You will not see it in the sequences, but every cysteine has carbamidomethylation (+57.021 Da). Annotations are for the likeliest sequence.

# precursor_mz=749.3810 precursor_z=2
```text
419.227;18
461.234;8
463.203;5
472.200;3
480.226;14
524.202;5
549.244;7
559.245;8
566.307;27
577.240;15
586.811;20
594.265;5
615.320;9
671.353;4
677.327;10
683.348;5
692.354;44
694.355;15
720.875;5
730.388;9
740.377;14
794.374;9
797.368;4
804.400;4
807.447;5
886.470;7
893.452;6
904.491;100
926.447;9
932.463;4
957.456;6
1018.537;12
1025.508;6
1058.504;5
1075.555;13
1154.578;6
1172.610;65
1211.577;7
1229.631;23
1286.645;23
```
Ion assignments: 419.23 y4, 694.36 y6 +QF, 807.45 y7 +L, 904.49 y8 +P, 1018.54 y9 +N, 1075.56 y10 +G, 1172.61 y11 +P, 586.81 y11(2+), 1229.63 y12 +G, 615.32 y12(2+), 1286.65 y13 +G, 692.35 y14(2+) +P, 720.88 y15(2+) +G, 480.23 b7, 594.27 b8 +N, 804.40 b10 +PL, 932.46 b11 +Q, 677.33 y6-NH3, 886.47 y8-H2O, 683.35 y14-H2O(2+), 577.24 b8-NH3, 740.38 parent-H2O(2+), 671.35 int. PLQFGQ
Likeliest peptide: GGPGGPGNPLQFGQSK
ID confidence: very high
PTMs: none
Molecular formula: C65H100N20O21
Cleavages seen: 12 of 15
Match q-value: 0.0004
Specificity: one end was not made by the enzyme

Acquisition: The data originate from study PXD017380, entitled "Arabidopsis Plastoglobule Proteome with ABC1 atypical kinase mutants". The sample under study is from Arabidopsis thaliana. Recorded for this sample: strain: Col-0; time: 2.5 weeks growth; medium: soil, 16 hour photoperiod. Enzyme: trypsin. For these measurements the instrument was Q Exactive.